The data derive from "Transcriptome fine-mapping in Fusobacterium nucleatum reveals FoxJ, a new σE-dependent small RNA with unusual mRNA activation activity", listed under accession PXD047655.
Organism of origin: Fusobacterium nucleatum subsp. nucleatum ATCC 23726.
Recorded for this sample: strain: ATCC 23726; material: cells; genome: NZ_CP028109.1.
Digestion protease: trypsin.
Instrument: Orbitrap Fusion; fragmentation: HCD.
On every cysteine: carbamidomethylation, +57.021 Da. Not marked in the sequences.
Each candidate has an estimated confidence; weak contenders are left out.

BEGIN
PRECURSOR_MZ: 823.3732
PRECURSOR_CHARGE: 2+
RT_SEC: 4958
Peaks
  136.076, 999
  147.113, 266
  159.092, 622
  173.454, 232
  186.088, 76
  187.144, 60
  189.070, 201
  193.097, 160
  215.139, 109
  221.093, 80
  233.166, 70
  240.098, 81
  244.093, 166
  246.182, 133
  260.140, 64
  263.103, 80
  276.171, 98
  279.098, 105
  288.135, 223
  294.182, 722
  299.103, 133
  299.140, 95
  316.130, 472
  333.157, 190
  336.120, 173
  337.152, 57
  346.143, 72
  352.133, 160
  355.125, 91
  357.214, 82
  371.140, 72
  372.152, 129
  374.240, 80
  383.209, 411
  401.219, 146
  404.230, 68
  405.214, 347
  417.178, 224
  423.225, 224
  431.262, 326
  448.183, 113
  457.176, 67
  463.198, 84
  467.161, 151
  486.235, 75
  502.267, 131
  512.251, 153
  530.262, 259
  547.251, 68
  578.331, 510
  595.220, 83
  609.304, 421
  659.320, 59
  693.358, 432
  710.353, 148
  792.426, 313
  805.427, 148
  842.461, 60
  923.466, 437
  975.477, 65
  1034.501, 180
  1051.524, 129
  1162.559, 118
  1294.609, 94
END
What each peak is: 136.076 = Imm-Y | 147.113 = y1 | 189.070 = b2 | 246.182 = y2 | 333.157 = int FGQ | 336.120 = int GYD | 346.143 = int MVD | 352.133 = b3 | 357.214 = y3-17 | 372.152 = int DQQ | 374.240 = y3 | 431.262 = y4 | 448.183 = int DFGQ | 467.161 = b4 | 578.331 = y5 | 595.220 = b5 | 693.358 = y6 | 792.426 = y7 | 923.466 = y8 | 1034.501 = y9-17 | 1051.524 = y9 | 1162.559 = y10-17 | 1294.609 = y11
Leading candidate: MGYDQQMVDFGQVK (confidence 0.99)
Modified residues: none | Theoretical neutral mass: 1644.7276 Da | Matched intensity: 43% | Cleavages seen: 12 of 13 | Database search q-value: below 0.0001 | Order not fixed by the main ion series: M1-G2